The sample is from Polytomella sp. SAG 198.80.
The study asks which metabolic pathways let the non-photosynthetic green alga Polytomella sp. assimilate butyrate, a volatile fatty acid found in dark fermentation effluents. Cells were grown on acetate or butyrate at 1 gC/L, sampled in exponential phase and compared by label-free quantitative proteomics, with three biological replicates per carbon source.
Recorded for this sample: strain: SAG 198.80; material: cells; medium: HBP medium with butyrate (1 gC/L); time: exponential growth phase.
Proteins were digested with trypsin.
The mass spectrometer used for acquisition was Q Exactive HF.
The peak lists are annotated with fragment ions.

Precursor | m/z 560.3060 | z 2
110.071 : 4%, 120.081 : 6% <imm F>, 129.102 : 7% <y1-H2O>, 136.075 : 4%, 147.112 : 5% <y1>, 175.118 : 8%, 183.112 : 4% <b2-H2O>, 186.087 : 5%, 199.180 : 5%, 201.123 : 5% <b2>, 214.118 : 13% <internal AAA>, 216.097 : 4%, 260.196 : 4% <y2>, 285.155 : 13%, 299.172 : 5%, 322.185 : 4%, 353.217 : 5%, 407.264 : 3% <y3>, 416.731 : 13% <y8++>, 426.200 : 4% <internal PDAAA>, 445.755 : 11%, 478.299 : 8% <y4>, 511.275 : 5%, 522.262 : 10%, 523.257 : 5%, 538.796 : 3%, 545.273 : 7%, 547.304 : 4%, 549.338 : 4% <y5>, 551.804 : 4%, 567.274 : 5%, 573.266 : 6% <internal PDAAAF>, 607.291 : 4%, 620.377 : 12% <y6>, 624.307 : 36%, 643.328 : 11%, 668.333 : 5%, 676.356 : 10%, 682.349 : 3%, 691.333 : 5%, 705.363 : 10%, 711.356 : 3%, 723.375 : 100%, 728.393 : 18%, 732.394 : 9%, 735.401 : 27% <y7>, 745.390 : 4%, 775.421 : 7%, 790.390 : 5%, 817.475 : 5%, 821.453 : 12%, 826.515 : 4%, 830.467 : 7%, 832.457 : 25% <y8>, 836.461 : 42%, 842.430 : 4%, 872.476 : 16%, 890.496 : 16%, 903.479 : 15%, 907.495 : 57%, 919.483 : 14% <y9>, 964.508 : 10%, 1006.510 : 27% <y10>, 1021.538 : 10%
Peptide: ISSPDAAAFLK (firm, 99%)
Chemical formula: C51H82N12O16
Error: +0.2 ppm
Cleavages seen: 10 of 10
Measured neutral mass: 1118.597 Da